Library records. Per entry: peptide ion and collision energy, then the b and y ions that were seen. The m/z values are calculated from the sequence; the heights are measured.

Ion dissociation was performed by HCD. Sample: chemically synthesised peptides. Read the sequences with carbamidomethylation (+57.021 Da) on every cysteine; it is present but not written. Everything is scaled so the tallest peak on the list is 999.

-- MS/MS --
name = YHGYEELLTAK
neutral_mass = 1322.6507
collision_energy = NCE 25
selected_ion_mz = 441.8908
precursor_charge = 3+
#mz | INTENSITY | assignment
147.113 | 180 | y1
216.644 | 90 | y4 2+
218.150 | 230 | y2
273.186 | 90 | y5 2+
301.130 | 170 | b2
319.198 | 729 | y3
325.632 | 100 | b5 2+
358.151 | 130 | b3
390.153 | 70 | b6 2+
432.282 | 999 | y4
446.695 | 40 | b7 2+
521.214 | 230 | b4
545.366 | 450 | y5
589.280 | 80 | b10 2+
650.257 | 350 | b5
674.408 | 170 | y6
779.299 | 849 | b6
892.384 | 310 | b7

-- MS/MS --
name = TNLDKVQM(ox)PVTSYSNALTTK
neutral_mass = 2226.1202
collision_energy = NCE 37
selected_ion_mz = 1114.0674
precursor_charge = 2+
#mz | INTENSITY | assignment
147.113 | 180 | y1
216.098 | 999 | b2
248.160 | 290 | y2
329.182 | 200 | b3
349.208 | 320 | y3
444.209 | 250 | b4
462.292 | 230 | y4
572.304 | 210 | b5
671.372 | 460 | b6
734.404 | 270 | y7
799.431 | 200 | b7
897.468 | 150 | y8
946.466 | 170 | b8
984.500 | 200 | y9
1085.547 | 230 | y10
1281.668 | 509 | y12
1428.704 | 140 | y13

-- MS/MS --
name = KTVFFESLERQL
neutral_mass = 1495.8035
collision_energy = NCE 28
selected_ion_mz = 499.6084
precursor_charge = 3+
#mz | INTENSITY | assignment
132.102 | 90 | y1
230.150 | 30 | b2
260.160 | 10 | y2
312.181 | 10 | b5 2+
329.218 | 70 | b3
329.698 | 130 | y5 2+
373.214 | 80 | y6 2+
376.703 | 30 | b6 2+
416.262 | 230 | y3
420.219 | 50 | b7 2+
476.287 | 390 | b4
545.304 | 999 | y4
619.332 | 50 | b10 2+
623.355 | 390 | b5
658.388 | 320 | y5
683.362 | 120 | b11 2+
745.420 | 549 | y6
752.398 | 200 | b6
839.430 | 210 | b7
874.463 | 70 | y7
952.514 | 20 | b8

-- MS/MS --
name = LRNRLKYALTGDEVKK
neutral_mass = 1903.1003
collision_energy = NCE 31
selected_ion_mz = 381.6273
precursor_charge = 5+
#mz | INTENSITY | assignment
147.113 | 829 | y1
187.642 | 240 | y3 2+
252.163 | 40 | y4 2+
259.476 | 30 | y7 3+
270.192 | 50 | b2
270.672 | 250 | b4 2+
275.208 | 689 | y2
309.676 | 150 | y5 2+
315.531 | 120 | b7 3+
327.214 | 80 | b5 2+
338.187 | 460 | y6 2+
339.210 | 240 | b8 3+
374.276 | 280 | y3
376.905 | 50 | b9 3+
388.711 | 759 | y7 2+
391.261 | 899 | b6 2+
429.595 | 100 | b11 3+
445.253 | 70 | y8 2+
467.937 | 130 | b12 3+
472.793 | 380 | b7 2+
503.319 | 300 | y4
508.312 | 999 | b8 2+
540.336 | 50 | b4
564.854 | 260 | b9 2+
615.378 | 30 | b10 2+
618.346 | 250 | y5
643.888 | 100 | b11 2+
653.421 | 100 | b5
675.367 | 729 | y6
701.402 | 310 | b12 2+
776.415 | 280 | y7

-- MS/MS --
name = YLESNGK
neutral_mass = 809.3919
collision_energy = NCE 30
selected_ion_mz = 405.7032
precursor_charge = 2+
#mz | INTENSITY | assignment
147.113 | 210 | y1
204.134 | 250 | y2
277.155 | 120 | b2
318.177 | 180 | y3
405.209 | 539 | y4
534.252 | 999 | y5
647.336 | 569 | y6

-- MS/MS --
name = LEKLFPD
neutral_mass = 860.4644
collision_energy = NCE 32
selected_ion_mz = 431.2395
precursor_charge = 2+
#mz | INTENSITY | assignment
231.098 | 999 | y2
243.134 | 110 | b2
371.229 | 200 | b3
378.166 | 240 | y3
484.313 | 170 | b4
619.345 | 180 | y5
631.381 | 140 | b5
748.388 | 110 | y6

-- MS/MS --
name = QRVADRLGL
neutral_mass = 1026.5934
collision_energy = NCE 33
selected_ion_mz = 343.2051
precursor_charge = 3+
#mz | INTENSITY | assignment
132.102 | 767 | y1
143.087 | 46 | b2 2+
189.123 | 441 | y2
285.167 | 488 | b2
302.207 | 46 | y3
363.704 | 604 | b6 2+
384.235 | 163 | b3
420.246 | 116 | b7 2+
448.757 | 279 | b8 2+
450.275 | 256 | y8 2+
455.272 | 139 | b4
458.309 | 651 | y4
570.299 | 604 | b5
573.336 | 953 | y5
644.373 | 999 | y6
743.441 | 372 | y7

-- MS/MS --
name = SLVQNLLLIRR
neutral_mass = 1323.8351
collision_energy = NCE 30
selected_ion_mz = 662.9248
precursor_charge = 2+
#mz | INTENSITY | assignment
175.119 | 999 | y1
201.123 | 849 | b2
300.192 | 210 | b3
331.220 | 40 | y2
392.282 | 40 | y6 2+
428.250 | 70 | b4
444.304 | 50 | y3
513.333 | 280 | y8 2+
542.293 | 140 | b5
557.388 | 130 | y4
562.867 | 490 | y9 2+
655.377 | 160 | b6
670.472 | 270 | y5
783.556 | 130 | y6
897.599 | 170 | y7
1025.658 | 160 | y8
1124.726 | 40 | y9
1150.731 | 579 | b10

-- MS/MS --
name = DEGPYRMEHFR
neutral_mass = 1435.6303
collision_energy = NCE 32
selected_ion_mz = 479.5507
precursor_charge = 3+
#mz | INTENSITY | assignment
175.119 | 70 | y1
230.127 | 20 | y3 2+
245.077 | 120 | b2
302.098 | 10 | b3
322.187 | 40 | y2
438.219 | 40 | y6 2+
459.246 | 80 | y3
519.751 | 80 | y7 2+
568.277 | 260 | y8 2+
588.289 | 160 | y4
596.788 | 999 | y9 2+
661.309 | 40 | y10 2+
719.329 | 30 | y5

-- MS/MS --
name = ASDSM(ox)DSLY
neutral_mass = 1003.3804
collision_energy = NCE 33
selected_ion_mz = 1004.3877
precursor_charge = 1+
#mz | INTENSITY | assignment
274.103 | 384 | b3
361.135 | 968 | b4
508.171 | 615 | b5
623.198 | 999 | b6
710.230 | 938 | b7
823.314 | 200 | b8

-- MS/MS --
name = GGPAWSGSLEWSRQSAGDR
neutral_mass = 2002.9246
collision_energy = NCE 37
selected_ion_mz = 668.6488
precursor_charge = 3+
#mz | INTENSITY | assignment
115.050 | 20 | b2
175.119 | 490 | y1
212.103 | 400 | b3
283.140 | 110 | b4
418.204 | 50 | y4
469.219 | 50 | b5
505.237 | 50 | y5
531.757 | 190 | y9 2+
596.279 | 60 | y10 2+
633.295 | 90 | y6
652.821 | 40 | y11 2+
696.337 | 90 | y12 2+
724.847 | 380 | y13 2+
768.363 | 999 | y14 2+
861.403 | 779 | y15 2+
896.922 | 330 | y16 2+
945.448 | 30 | y17 2+

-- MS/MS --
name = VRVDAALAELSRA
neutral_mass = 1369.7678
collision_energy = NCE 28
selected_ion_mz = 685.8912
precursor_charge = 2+
#mz | INTENSITY | assignment
256.177 | 210 | b2
333.188 | 40 | y3
355.245 | 40 | b3
446.272 | 350 | y4
463.259 | 80 | b9 2+
470.272 | 999 | b4
541.309 | 70 | b5
563.317 | 50 | b11 2+
575.315 | 60 | y5
612.346 | 70 | b6
636.357 | 80 | y12 2+
641.367 | 599 | b12 2+
646.352 | 160 | y6
725.430 | 90 | b7
759.436 | 80 | y7
796.468 | 90 | b8
830.473 | 140 | y8
901.510 | 749 | y9
925.510 | 400 | b9
1016.537 | 150 | y10
1038.594 | 100 | b10
1115.605 | 330 | y11

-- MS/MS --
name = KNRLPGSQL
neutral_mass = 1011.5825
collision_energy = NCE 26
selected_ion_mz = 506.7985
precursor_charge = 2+
#mz | INTENSITY | assignment
377.222 | 91 | b7 2+
385.730 | 182 | y7 2+
441.251 | 999 | b8 2+
501.267 | 545 | y5
512.330 | 454 | b4
753.437 | 182 | b7
770.452 | 91 | y7
884.495 | 454 | y8